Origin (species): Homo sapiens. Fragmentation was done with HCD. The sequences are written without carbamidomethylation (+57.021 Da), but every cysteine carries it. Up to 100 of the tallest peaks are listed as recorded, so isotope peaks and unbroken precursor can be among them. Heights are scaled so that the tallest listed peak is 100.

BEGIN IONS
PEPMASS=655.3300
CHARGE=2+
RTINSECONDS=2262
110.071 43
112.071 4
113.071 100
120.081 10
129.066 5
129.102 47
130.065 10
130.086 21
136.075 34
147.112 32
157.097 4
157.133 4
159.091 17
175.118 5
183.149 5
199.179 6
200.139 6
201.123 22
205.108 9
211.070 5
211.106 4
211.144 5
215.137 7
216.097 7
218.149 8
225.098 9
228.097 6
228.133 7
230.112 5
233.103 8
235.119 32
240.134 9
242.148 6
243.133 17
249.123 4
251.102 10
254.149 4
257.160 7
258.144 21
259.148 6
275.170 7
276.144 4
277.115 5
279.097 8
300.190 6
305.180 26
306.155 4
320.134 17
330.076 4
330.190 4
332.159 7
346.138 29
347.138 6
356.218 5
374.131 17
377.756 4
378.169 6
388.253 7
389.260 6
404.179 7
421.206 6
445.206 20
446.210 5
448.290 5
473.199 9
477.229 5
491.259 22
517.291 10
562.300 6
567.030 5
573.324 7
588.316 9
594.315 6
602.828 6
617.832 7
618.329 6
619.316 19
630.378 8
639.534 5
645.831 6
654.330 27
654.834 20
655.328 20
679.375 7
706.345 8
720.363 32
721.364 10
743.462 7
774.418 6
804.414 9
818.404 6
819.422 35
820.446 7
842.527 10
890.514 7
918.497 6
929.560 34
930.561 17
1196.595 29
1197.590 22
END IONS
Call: (ac)-ADYVVTGAWSAK - good
Mods: acetylation on the N-terminus | Chemical formula: C60H88N14O19 | Calculated mass: 1308.6350 Da | Precursor mass error: +8.0 ppm | Explained intensity: 36% | Backbone bonds with an ion: 9 of 11 | Taxon: Homo sapiens | Order not fixed by the main ion series: D2-Y3
Interpreted peaks:
129.102 → y(1)-H2O
130.086 → y(1)-NH3
136.075 → immonium Y
147.112 → y(1)
159.091 → immonium W
200.139 → y(2)-H2O
201.123 → y(2)-NH3
211.070 → b(2)-H2O
218.149 → y(2)
230.112 → int TGA
240.134 → int VTG-H2O
258.144 → int VTG
259.148 → int VTG M+1
300.190 → int VVT
305.180 → y(3)
374.131 → b(3)-H2O
473.199 → b(4)-H2O
477.229 → int DYVV
491.259 → y(4)
562.300 → y(5)
619.316 → y(6)
720.363 → y(7)
721.364 → y(7) M+1
918.497 → y(9)
1196.595 → y(11)
1197.590 → y(11) M+1